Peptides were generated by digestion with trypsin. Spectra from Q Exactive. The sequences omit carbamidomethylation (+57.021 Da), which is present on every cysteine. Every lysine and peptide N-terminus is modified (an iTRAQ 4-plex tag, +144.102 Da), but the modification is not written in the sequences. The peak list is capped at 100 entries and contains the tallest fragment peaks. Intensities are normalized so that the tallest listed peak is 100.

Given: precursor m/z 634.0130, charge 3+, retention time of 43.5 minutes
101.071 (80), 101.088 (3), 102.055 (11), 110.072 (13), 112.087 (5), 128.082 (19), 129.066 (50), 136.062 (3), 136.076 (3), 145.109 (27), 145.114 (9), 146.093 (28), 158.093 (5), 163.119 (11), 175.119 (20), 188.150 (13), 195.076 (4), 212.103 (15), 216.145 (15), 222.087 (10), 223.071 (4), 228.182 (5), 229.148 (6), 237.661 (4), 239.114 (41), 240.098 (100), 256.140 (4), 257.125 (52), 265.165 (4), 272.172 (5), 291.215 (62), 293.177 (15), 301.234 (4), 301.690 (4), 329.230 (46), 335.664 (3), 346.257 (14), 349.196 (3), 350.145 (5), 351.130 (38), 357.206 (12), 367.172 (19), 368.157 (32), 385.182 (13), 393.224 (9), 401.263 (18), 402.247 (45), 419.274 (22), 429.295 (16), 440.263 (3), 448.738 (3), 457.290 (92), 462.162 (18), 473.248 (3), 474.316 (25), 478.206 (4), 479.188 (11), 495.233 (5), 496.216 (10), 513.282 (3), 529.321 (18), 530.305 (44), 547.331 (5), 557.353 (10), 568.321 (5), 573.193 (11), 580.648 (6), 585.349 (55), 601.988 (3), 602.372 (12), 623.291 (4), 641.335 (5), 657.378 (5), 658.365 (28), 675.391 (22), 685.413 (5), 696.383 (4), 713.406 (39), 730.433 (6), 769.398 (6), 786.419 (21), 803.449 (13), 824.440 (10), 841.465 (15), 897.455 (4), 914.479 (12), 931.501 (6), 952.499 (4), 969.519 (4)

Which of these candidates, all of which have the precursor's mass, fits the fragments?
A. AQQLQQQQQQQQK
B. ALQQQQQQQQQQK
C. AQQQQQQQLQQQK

Choose B, ALQQQQQQQQQQK. Matched b and y ions stand at 11 for A, 13 for B and 5 for C.

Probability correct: 0.99
Interpreted peaks: 291.215 y1+, 419.274 y2+, 547.331 y3+, 675.391 y4+, 803.449 y5+, 931.501 y6+, 216.145 b1+, 329.230 b2+, 457.290 b3+, 585.349 b4+, 713.406 b5+, 841.465 b6+, 969.519 b7+, 401.263 y2-H2O+, 402.247 y2-NH3+, 529.321 y3-H2O+, 530.305 y3-NH3+, 657.378 y4-H2O+, 658.365 y4-NH3+, 914.479 y6-NH3+, 440.263 b3-NH3+, 568.321 b4-NH3+, 696.383 b5-NH3+, 824.440 b6-NH3+, 952.499 b7-NH3+, 188.150 a1+, 301.234 a2+, 429.295 a3+, 557.353 a4+, 685.413 a5+, 257.125 internal QQ, 385.182 internal QQQ, 101.071 Imm-Q, 145.109 intact tag